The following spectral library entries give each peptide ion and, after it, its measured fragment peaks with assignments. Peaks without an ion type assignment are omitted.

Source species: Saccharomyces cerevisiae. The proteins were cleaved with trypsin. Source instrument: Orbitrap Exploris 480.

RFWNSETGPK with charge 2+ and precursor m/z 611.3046
129.102	27	y1-H2O
147.113	22	y1
226.154	20	y2-H2O
244.166	60	y2
301.187	50	y3
402.236	40	y4
452.208	15	b7-H2O++
602.298	42	precursor-H2O++
602.792	81	precursor-NH3++
691.326	18	b5
792.376	46	a6
820.378	63	b6
893.424	18	a7
918.425	25	y8
921.420	25	b7
950.450	24	a8
960.433	15	b8-H2O
961.421	18	b8-NH3
978.449	100	b8
Conf.: 99%

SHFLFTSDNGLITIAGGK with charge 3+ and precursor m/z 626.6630
110.072	10	imm H
120.081	34	imm F
129.102	17	y1-H2O
147.113	10	y1
187.144	8	int. IT-CO
204.135	7	y2
215.140	12	int. IT
225.098	34	b2
242.150	8	int. IAG
261.156	39	y3
332.193	56	y4
372.167	41	b3
445.275	27	y5
485.250	29	b4
544.745	7	b10-H2O++
546.325	78	y6
553.749	11	b10++
604.320	11	a5
632.317	30	b5
659.409	100	y7
715.359	15	b6-H2O
733.369	11	b6
772.492	12	y8
829.517	16	y9
935.428	16	b8
1106.495	42	b10
Conf.: 99%

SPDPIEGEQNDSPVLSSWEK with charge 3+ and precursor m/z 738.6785
102.055	28	imm E
129.103	29	y1-H2O
147.112	47	y1
169.134	29	int. PV-CO
185.093	24	b2
197.129	21	int. PV
213.087	17	int. PD
300.121	24	b3
397.209	45	int. PIEG
473.258	36	y8++
510.260	30	b5
549.269	24	y4
636.297	54	y5
639.299	46	b6
696.322	17	b7
749.383	79	y6
825.364	31	b8
848.454	33	y7
900.440	40	y16-H2O++
945.505	100	y8
1032.535	20	y9
Conf.: 99%

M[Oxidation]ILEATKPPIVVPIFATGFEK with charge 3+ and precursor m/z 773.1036
129.102	48	y1-H2O
130.086	10	y1-NH3
147.113	11	y1
183.149	23	int. PI-CO
211.144	19	int. PI
215.139	13	int. LE-CO
233.132	84	a2
243.134	16	int. LE
261.128	43	b2
310.213	14	b3-CH4SO
374.211	35	b3
407.267	14	int. PPIV
480.241	10	y4
505.267	17	y9++
506.335	11	int. PPIVV
581.289	12	y5
652.324	16	y6
675.345	10	b6
757.932	25	y14++
758.435	29	y14++ 13C
799.395	41	y7
912.482	16	y8
1009.538	100	y9
1108.597	17	y10
1514.867	46	y14
Conf.: 99%